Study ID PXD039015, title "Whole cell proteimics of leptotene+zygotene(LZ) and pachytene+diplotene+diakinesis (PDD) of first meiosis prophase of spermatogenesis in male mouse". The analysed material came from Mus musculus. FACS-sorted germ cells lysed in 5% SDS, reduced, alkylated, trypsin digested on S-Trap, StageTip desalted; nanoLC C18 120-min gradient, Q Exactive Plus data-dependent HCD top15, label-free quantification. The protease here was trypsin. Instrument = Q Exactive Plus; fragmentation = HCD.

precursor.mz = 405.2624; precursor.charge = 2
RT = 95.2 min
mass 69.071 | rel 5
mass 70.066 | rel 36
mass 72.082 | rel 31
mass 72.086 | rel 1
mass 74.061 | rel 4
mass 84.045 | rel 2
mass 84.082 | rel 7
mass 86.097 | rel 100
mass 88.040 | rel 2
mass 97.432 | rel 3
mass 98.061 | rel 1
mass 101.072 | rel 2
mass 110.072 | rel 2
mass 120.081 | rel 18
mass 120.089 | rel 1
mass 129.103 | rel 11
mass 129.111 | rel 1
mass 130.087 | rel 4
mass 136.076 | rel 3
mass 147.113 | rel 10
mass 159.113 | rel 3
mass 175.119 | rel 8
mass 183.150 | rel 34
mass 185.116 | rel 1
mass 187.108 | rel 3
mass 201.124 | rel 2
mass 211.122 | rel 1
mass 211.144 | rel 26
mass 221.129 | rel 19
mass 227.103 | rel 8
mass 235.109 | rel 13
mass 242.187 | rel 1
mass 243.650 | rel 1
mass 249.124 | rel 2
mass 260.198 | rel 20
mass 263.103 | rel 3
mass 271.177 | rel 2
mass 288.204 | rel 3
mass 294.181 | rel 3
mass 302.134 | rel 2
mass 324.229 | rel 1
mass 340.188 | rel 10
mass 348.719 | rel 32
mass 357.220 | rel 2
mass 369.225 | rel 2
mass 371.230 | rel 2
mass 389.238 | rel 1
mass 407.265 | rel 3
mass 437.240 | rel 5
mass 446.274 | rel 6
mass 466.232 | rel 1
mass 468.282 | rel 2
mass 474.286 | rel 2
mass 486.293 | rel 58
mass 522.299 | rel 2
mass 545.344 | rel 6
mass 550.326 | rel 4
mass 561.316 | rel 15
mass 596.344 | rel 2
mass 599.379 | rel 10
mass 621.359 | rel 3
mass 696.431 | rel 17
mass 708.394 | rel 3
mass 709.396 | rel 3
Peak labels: y1 147.113, y2 260.198, y3 389.238, y4 486.293, y4(2+) 243.650, y5 599.379, y6 696.431, y6(2+) 348.719, b2 211.144, b3 324.229, b5 550.326, y1-H2O 129.103, y1-NH3 130.087, y2-H2O 242.187, y3-H2O 371.230, y4-H2O 468.282, a2 183.150, int(PE) 227.103, int(LPE) 340.188, int(PLPE) 437.240, immonium P 70.066, immonium E-H2O 84.045, immonium K-NH3 84.082, immonium L/I 86.097
Candidate sequences: {"IPLPELK": "probable", "IPLPEIK": "unlikely"}
The I/L forms fit the peaks equally well.
Elemental formula: C39H68N8O10 | Calculated mass: 808.5058 Da | Bond coverage: 6 of 6 | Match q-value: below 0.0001